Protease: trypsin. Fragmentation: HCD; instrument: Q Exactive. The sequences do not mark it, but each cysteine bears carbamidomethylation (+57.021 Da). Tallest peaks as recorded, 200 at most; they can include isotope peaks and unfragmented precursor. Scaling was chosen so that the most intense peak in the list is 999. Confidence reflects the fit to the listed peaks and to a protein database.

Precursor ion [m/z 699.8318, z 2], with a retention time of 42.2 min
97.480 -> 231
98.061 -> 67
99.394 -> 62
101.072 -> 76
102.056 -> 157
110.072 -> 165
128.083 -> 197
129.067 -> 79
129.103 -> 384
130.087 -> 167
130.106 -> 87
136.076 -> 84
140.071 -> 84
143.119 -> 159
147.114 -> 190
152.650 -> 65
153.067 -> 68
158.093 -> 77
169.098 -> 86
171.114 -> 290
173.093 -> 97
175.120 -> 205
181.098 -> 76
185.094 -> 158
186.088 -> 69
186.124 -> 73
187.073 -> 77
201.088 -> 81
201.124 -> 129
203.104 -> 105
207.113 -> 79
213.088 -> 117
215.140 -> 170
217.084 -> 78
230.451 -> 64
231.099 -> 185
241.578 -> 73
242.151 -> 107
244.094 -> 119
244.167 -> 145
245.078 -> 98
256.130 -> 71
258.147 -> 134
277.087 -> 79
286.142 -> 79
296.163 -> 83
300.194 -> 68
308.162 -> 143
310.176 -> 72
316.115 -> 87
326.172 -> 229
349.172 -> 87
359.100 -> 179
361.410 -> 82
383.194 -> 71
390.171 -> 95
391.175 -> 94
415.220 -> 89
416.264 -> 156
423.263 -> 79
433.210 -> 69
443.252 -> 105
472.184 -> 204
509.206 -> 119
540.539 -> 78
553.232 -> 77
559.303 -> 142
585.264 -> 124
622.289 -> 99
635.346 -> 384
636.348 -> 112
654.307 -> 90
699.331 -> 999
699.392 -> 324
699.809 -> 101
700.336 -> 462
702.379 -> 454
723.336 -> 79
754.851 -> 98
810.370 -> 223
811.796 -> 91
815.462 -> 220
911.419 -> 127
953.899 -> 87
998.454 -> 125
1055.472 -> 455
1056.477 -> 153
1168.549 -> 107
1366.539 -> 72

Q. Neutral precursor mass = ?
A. 1397.649 Da, which is the difference m/z − 1.00728 multiplied by 2.

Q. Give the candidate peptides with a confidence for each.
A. ETLGSTSTICSDK
Match confidence: probable, 90%
Alternative assignments: n/a

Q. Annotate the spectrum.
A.
102.056 a1
129.103 y1-H2O
130.087 y1-NH3
130.106 y1-H2O iso1
147.114 y1
203.104 a2
213.088 b2-H2O
231.099 b2
258.147 internal LGS
326.172 b3-H2O
349.172 y3
383.194 b4-H2O
509.206 y4
622.289 y5
723.336 y6
810.370 y7
911.419 y8
998.454 y9
1055.472 y10
1056.477 y10 iso1
1168.549 y11